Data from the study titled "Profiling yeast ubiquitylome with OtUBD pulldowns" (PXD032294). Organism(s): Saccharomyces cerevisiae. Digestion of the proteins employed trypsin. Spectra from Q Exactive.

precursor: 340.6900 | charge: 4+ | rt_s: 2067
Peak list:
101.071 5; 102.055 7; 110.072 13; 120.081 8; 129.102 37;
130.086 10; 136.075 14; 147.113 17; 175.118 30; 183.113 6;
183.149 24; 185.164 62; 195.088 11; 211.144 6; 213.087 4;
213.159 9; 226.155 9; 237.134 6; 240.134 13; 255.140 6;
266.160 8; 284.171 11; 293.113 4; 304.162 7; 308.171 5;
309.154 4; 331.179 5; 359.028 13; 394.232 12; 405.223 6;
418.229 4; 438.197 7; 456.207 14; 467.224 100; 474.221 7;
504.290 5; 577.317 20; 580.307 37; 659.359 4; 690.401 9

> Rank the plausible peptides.
EKSEVPLGHVHK
Reliability: almost certain
Lower-ranked matches: none close

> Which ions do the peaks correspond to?
102.055 is a1 | 110.072 is immonium H | 129.102 is y1-H2O | 130.086 is y1-NH3 | 147.113 is y1 | 240.134 is b2-H2O | 266.160 is y2-H2O | 284.171 is y2 | 308.171 is internal LGH | 394.232 is y7 2+ | 405.223 is b11 3+ | 456.207 is b4-H2O | 474.221 is b4 | 504.290 is internal PLGHV | 577.317 is y5 | 690.401 is y6